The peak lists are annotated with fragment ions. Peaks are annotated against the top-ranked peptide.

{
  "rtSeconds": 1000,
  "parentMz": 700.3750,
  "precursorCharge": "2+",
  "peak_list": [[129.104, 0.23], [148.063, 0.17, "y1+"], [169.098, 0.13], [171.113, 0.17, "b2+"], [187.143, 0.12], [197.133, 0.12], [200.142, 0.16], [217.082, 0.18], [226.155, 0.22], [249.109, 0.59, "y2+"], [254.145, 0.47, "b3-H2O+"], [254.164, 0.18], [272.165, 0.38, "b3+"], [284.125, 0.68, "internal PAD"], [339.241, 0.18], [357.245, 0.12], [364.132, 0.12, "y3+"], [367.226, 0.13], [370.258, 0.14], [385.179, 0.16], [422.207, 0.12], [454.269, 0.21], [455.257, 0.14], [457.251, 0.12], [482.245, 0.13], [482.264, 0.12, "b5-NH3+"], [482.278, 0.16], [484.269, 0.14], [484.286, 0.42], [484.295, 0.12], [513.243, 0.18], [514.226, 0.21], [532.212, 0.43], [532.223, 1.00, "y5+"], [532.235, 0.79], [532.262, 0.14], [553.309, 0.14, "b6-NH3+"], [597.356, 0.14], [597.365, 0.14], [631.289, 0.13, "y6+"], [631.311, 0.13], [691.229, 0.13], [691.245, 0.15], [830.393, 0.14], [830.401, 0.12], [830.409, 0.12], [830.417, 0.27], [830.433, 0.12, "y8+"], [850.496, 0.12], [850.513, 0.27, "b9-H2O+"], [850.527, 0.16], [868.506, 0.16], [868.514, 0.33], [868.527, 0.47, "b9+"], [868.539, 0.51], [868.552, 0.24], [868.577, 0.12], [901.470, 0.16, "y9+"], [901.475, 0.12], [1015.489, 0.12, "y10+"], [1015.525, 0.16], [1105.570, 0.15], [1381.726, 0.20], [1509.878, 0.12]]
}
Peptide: IGTLNAAKVPADTE
ID confidence: almost certain
PTMs: none
Mass error: -0.0 ppm
Matched intensity: 36%
Backbone bonds with an ion: 10 of 13
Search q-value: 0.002
Protein: Triosephosphate isomerase (TPI1, P60174)
Position in protein: 26-39

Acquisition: Species sampled: Homo sapiens. Recorded for this sample: run type: fraction series; strain: IHW09043; material: HLA-homozygous B lymphoblastoid cells; medium: RPMI with 15% fetal bovine serum and sodium pyruvate; extract: HLA-DQ-bound peptides (SPVL3 antibody affinity eluate); fraction: RP-HPLC fraction 18. Enzyme field: none; sample not digested. Which instrument? TripleTOF 5600.